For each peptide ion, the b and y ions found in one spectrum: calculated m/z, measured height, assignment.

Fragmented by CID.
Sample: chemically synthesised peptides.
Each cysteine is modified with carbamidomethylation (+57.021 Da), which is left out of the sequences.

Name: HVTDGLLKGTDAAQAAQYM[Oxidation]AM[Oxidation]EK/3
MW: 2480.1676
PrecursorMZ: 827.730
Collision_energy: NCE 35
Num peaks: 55
237.135 59 b2
276.155 36 y2
338.182 24 b3
402.667 24 y6²⁺
423.191 59 y3
453.209 131 b4
461.261 12 b9²⁺
466.696 24 y7²⁺
494.228 107 y4
502.215 36 y8²⁺
510.231 24 b5
511.785 24 b10²⁺
537.733 24 y9²⁺
569.299 166 b11²⁺
601.763 48 y10²⁺
604.817 59 b12²⁺
623.315 178 b6
637.281 36 y11²⁺
640.336 131 b13²⁺
641.263 131 y5
672.800 59 y12²⁺
704.365 238 b14²⁺
730.313 24 y13²⁺
736.399 333 b7
739.884 547 b15²⁺
775.402 309 b16²⁺
780.837 36 y14²⁺
804.327 297 y6
809.348 59 y15²⁺
839.431 155 b17²⁺
864.494 48 b8
873.395 83 y16²⁺
921.515 119 b9
929.937 12 y17²⁺
932.385 214 y7
986.479 48 y18²⁺
994.481 131 b19²⁺
1003.422 428 y8
1014.990 202 y19²⁺
1022.563 48 b10
1029.999 71 b20²⁺
1072.504 12 y20²⁺
1074.459 250 y9
1103.517 107 b21²⁺
1123.027 999 y21²⁺
1137.590 36 b11
1168.038 59 b22²⁺
1172.562 166 y22²⁺
1202.518 95 y10
1208.627 36 b12
1273.555 36 y11
1279.664 59 b13
1344.592 95 y12
1407.723 36 b14
1617.688 24 y15

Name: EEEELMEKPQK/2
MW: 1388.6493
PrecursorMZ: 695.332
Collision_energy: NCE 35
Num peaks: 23
259.092 220 b2
275.171 30 y2
372.224 669 y3
380.705 10 y6²⁺
388.135 70 b3
437.247 80 y7²⁺
500.319 889 y4
501.768 290 y8²⁺
509.724 20 b8²⁺
517.178 70 b4
566.289 390 y9²⁺
622.279 80 b10²⁺
629.362 519 y5
630.262 380 b5
760.402 999 y6
761.302 430 b6
873.486 589 y7
890.345 250 b7
1002.529 240 y8
1018.440 40 b8
1115.493 20 b9
1131.571 140 y9
1243.551 130 b10

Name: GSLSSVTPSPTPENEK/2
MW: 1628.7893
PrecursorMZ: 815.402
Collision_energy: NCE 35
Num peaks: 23
345.177 20 b4
390.198 20 y3
432.209 10 b5
499.743 10 y9²⁺
531.277 50 b6
550.267 20 y10²⁺
599.801 10 y11²⁺
616.294 290 y5
632.325 100 b7
686.833 40 y13²⁺
717.341 10 y6
729.378 10 b8
743.375 20 y14²⁺
901.426 50 y8
998.479 999 y9
1014.510 110 b11
1099.527 659 y10
1198.595 70 y11
1240.606 10 b13
1285.627 50 y12
1354.649 10 b14
1372.659 20 y13
1483.691 20 b15

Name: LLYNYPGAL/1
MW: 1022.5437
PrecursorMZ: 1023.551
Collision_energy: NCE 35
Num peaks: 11
357.213 250 y4
390.239 20 b3
504.282 160 b4
520.277 150 y5
634.320 80 y6
667.345 999 b5
764.398 50 b6
797.383 170 y7
821.419 70 b7
892.456 659 b8
910.467 20 y8

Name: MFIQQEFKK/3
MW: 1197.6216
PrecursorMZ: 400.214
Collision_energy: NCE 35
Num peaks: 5
279.116 70 b2
422.276 20 y3
460.764 649 y7²⁺
534.298 999 y8²⁺
679.377 10 y5

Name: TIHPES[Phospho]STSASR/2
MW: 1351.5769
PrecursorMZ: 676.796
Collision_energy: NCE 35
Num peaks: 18
262.151 50 y2
333.188 30 y3
352.198 809 b3
420.220 70 y4
452.674 70 y8²⁺
501.200 110 y9²⁺
521.268 599 y5
569.730 999 y10²⁺
578.293 50 b5
589.740 20 b11²⁺
608.300 140 y6
626.272 40 y11²⁺
775.298 60 y7
904.341 300 y8
933.371 10 b8
1001.394 989 y9
1091.441 20 b10
1138.453 40 y10

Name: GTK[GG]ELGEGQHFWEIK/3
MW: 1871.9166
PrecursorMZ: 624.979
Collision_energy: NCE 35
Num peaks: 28
260.197 512 y2
288.163 12 y4²⁺
389.239 50 y3
401.214 175 b3
430.227 162 y6²⁺
443.717 50 b8²⁺
494.256 50 y7²⁺
522.767 562 y8²⁺
530.257 100 b4
575.319 150 y4
576.276 112 b10²⁺
587.288 999 y9²⁺
615.799 375 y10²⁺
643.341 87 b5
649.810 12 b11²⁺
672.341 362 y11²⁺
700.362 37 b6
722.387 150 y5
736.862 512 y12²⁺
742.849 37 b12²⁺
807.371 525 b13²⁺
829.405 125 b7
857.931 225 y13²⁺
859.446 162 y6
863.913 175 b14²⁺
886.427 37 b8
1014.485 25 b9
1044.526 25 y8

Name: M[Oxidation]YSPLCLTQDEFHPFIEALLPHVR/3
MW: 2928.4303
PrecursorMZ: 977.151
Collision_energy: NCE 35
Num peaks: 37
311.106 50 b2
398.138 50 b3
508.299 100 y4
608.275 20 b5
621.383 50 y5
646.380 30 y11²⁺
714.909 30 y12²⁺
734.467 20 y6
768.305 30 b6
788.443 40 y13²⁺
805.504 30 y7
819.850 20 b13²⁺
852.965 30 y14²⁺
868.376 100 b14²⁺
881.390 40 b7
910.478 70 y15²⁺
934.547 60 y8
941.911 40 b15²⁺
1025.031 180 y17²⁺
1047.631 20 y9
1062.974 10 b17²⁺
1081.573 130 y18²⁺
1098.492 20 b18²⁺
1110.496 10 b9
1155.035 20 b19²⁺
1161.589 200 y19²⁺
1194.699 20 y10
1211.577 30 b20²⁺
1218.131 40 y20²⁺
1225.523 20 b10
1266.657 999 y21²⁺
1291.752 80 y11
1310.173 310 y22²⁺
1328.632 20 b22²⁺
1354.565 10 b11
1391.705 20 y23²⁺
1638.693 10 b13

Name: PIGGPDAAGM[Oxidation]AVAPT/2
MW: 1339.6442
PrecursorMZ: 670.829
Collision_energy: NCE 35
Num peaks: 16
217.118 260 y2
288.155 200 y3
387.224 10 y4
458.261 20 y5
537.267 30 b6
605.296 90 y6
608.304 70 b7
662.318 240 y7
679.341 30 b8
733.355 40 y8
736.362 20 b9
804.392 20 y9
883.398 40 b10
954.435 20 b11
1053.503 519 b12
1124.541 999 b13

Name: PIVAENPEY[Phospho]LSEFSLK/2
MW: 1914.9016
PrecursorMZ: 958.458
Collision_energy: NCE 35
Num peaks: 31
310.213 40 b3
347.229 20 y3
381.250 40 b4
494.297 60 y4
510.292 150 b5
598.268 10 y9²⁺
623.340 40 y5
624.335 140 b6
646.794 30 y10²⁺
703.816 20 y11²⁺
710.372 110 y6
721.388 10 b7
768.337 20 y12²⁺
803.855 20 y13²⁺
823.456 100 y7
850.430 50 b8
853.390 200 y14²⁺
909.932 160 y15²⁺
1066.486 80 y8
1093.460 60 b9
1195.528 20 y9
1206.544 70 b10
1292.581 999 y10
1293.576 240 b11
1406.624 460 y11
1422.619 30 b12
1535.667 50 y12
1569.687 40 b13
1606.704 230 y13
1705.772 30 y14
1769.803 20 b15

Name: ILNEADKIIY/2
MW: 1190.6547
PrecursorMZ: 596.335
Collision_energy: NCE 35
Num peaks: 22
182.081 190 y1
227.175 50 b2
295.165 200 y2
341.218 20 b3
392.714 10 b7²⁺
408.249 10 y3
426.229 10 y7²⁺
449.256 230 b8²⁺
470.261 40 b4
483.251 70 y8²⁺
505.798 519 b9²⁺
536.344 30 y4
539.793 50 y9²⁺
541.298 40 b5
651.371 60 y5
656.325 60 b6
722.408 80 y6
784.420 100 b7
851.451 20 y7
897.504 899 b8
965.494 140 y8
1010.588 999 b9

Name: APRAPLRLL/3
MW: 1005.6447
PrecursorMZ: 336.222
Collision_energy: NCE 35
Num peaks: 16
132.102 20 y1
198.621 20 b4²⁺
245.186 20 y2
247.148 80 b5²⁺
257.689 40 y4²⁺
303.690 50 b6²⁺
306.216 110 y5²⁺
325.198 40 b3
381.740 80 b7²⁺
396.235 70 b4
401.287 100 y3
419.785 130 y7²⁺
438.282 60 b8²⁺
468.311 999 y8²⁺
514.371 60 y4
611.424 10 y5

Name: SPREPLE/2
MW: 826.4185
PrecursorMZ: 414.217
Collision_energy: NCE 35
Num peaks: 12
148.060 370 y1
185.092 10 b2
261.145 30 y2
284.148 60 b5²⁺
341.193 260 b3
358.197 130 y3
370.701 90 y6²⁺
470.236 100 b4
487.240 10 y4
567.289 110 b5
643.341 50 y5
680.373 999 b6